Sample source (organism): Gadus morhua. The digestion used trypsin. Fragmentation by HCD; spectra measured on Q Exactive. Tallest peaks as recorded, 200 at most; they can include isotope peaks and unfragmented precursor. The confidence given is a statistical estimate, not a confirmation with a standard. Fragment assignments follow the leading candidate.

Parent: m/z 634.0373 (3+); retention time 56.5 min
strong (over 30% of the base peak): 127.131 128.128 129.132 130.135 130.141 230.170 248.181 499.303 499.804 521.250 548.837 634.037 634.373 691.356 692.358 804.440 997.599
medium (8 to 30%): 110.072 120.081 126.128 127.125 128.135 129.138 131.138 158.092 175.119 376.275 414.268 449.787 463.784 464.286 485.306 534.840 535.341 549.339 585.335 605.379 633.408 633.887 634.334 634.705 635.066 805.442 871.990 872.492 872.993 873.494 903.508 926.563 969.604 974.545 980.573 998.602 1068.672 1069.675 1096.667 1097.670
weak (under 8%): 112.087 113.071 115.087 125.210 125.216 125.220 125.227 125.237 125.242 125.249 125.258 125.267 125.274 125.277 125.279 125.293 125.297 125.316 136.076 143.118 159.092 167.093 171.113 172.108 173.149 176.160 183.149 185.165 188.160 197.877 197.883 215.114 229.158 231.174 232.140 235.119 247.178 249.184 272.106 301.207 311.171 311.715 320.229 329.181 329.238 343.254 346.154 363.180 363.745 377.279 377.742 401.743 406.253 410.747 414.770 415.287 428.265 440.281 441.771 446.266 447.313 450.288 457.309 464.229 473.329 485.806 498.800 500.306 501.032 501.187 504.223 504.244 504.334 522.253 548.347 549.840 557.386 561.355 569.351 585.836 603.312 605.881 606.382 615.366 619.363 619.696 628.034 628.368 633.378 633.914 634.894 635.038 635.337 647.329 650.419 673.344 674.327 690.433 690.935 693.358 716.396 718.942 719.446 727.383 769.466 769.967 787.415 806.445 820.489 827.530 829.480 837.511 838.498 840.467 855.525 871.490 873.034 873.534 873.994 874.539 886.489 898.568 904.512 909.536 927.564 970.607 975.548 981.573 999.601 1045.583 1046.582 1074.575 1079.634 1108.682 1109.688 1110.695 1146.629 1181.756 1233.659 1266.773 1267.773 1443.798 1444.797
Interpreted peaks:
  175.119 y1
  232.140 y2
  363.180 y3
  464.229 y4
  521.250 y5
  691.356 y7
  804.440 y8
  903.508 y9
  974.545 y10
  1045.583 y11
  1146.629 y12
  1233.659 y13
  1443.798 y15
  301.207 b1
  457.309 b2
  229.158 b2++
  377.742 b5++
  855.525 b6
  428.265 b6++
  926.563 b7
  463.784 b7++
  997.599 b8
  499.303 b8++
  1096.667 b9
  548.837 b9++
  605.379 b10++
  1266.773 b11
  690.433 b12++
  718.942 b13++
  769.466 b14++
  158.092 y1-NH3
  215.114 y2-NH3
  346.154 y3-NH3
  504.223 y5-NH3
  673.344 y7-H2O
  674.327 y7-NH3
  787.415 y8-NH3
  886.489 y9-NH3
  440.281 b2-NH3
  650.419 b4-NH3
  837.511 b6-H2O
  838.498 b6-NH3
  909.536 b7-NH3
  980.573 b8-NH3
  1079.634 b9-NH3
  827.530 a6
  898.568 a7
  969.604 a8
  1068.672 a9
  628.034 prec-H2O+++
  634.037 prec+++
  143.118 int(AV-CO)
  171.113 int(AV)
  329.181 int(GLGT)
  112.087 immonium R-NH3
  230.170 cleaved tag
  126.128 reporter ion
  127.125 reporter ion
  127.131 reporter ion
  128.128 reporter ion
  128.135 reporter ion
  129.132 reporter ion
  129.138 reporter ion
  130.135 reporter ion
  130.141 reporter ion
  131.138 reporter ion
  231.174 cleaved tag isotope
  464.286 b7++ isotope
  499.804 b8++ isotope
  500.306 b8++ 2nd isotope
  522.253 y5 isotope
  549.339 b9++ isotope
  549.840 b9++ 2nd isotope
  605.881 b10++ isotope
  606.382 b10++ 2nd isotope
  628.368 prec-H2O+++ isotope
  634.373 prec+++ isotope
  634.705 prec+++ 2nd isotope
  635.038 prec+++ 3rd isotope
  690.935 b12++ isotope
  692.358 y7 isotope
  693.358 y7 2nd isotope
  719.446 b13++ isotope
  769.967 b14++ isotope
  805.442 y8 isotope
  806.445 y8 2nd isotope
  904.512 y9 isotope
  927.564 b7 isotope
  970.607 a8 isotope
  975.548 y10 isotope
  981.573 b8-NH3 isotope
  998.602 b8 isotope
  999.601 b8 2nd isotope
  1046.582 y11 isotope
  1069.675 a9 isotope
  1097.670 b9 isotope
  1267.773 b11 isotope
  1444.797 y15 isotope
Possible peptides:
- [+229.1629]-ARPISTAAVIGLGTMGR: near certain, 99%
Modifications: a TMT 6/10/11-plex tag on the N-terminus | Chemical formula: C79[13C]4H147N24[15N]O23S | Calculated monoisotopic mass: 1899.0927 Da | Precursor mass error: -1.4 ppm | Explained intensity: 69% | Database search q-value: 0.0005 | Measured neutral mass: 1899.090 Da